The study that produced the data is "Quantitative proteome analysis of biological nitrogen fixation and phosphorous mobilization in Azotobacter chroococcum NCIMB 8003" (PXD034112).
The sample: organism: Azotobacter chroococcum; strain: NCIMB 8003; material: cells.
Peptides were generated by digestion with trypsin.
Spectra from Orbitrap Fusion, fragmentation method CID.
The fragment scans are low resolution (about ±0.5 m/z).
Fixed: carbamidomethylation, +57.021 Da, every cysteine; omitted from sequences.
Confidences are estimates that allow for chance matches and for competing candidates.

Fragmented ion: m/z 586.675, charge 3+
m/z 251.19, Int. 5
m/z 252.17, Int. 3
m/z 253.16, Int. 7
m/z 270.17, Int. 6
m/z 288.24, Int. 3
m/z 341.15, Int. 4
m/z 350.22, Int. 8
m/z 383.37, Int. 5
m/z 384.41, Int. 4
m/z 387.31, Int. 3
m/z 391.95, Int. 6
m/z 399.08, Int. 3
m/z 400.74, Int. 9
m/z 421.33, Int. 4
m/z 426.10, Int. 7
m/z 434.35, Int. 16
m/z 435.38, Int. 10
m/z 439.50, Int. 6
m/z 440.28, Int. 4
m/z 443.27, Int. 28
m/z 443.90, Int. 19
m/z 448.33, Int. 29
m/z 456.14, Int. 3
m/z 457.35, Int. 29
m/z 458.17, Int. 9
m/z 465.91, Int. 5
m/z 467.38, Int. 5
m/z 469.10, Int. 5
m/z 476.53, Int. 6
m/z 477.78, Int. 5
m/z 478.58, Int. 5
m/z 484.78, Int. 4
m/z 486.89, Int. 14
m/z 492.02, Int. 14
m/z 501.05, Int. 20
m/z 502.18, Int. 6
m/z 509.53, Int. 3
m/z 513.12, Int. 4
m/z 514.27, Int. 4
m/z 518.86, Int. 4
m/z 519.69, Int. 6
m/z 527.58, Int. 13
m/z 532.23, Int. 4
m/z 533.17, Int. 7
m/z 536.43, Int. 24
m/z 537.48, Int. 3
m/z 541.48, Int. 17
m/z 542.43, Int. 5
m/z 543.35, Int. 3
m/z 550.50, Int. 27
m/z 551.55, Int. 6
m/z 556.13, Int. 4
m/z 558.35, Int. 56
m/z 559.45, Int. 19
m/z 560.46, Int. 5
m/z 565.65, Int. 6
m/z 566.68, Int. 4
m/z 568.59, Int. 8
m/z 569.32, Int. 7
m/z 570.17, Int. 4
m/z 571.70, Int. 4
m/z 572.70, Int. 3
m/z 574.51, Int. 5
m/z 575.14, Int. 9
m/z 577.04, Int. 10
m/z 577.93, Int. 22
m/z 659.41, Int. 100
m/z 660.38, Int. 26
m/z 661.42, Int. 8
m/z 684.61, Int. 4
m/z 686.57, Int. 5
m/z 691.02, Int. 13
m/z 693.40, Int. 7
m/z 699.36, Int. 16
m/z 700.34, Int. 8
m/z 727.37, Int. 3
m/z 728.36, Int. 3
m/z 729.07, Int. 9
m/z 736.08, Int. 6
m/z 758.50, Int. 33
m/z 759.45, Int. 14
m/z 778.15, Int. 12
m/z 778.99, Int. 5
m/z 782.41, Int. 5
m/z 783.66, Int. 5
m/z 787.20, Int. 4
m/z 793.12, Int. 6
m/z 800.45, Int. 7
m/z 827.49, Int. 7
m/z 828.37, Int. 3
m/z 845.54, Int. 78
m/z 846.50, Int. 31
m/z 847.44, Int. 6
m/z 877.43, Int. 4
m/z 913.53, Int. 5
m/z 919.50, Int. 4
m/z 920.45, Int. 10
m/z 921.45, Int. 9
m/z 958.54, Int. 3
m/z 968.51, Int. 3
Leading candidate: IREGKDTISVTGNVLR
Match probability: 0.99
Close rivals: none
Mods: none | Molecular formula: C74H132N24O25 | Matched intensity: 49% | Precursor neutral mass: 1757.003 Da | Residues whose order the peaks leave open: I1-D6, G12-N13, L15-R16
Fragment assignments: 659.41 = y6 | 845.54 = y8 | 558.35 = y5 | 758.50 = y7 | 846.50 = y8 isotope | 457.35 = b8 2+ | 550.50 = b10 2+ | 660.38 = y6 isotope | 501.05 = b9 2+ | 559.45 = y5 isotope | 541.48 = b10-H2O 2+ | 699.36 = b6 | 759.45 = y7 isotope | 492.02 = b9-H2O 2+ | 400.74 = b7 2+ | 350.22 = b6 2+ | 700.34 = b6 isotope | 800.45 = b7 | 782.41 = b7-H2O | 913.53 = b8 | 288.24 = y2 | 387.31 = y3 | 958.54 = y9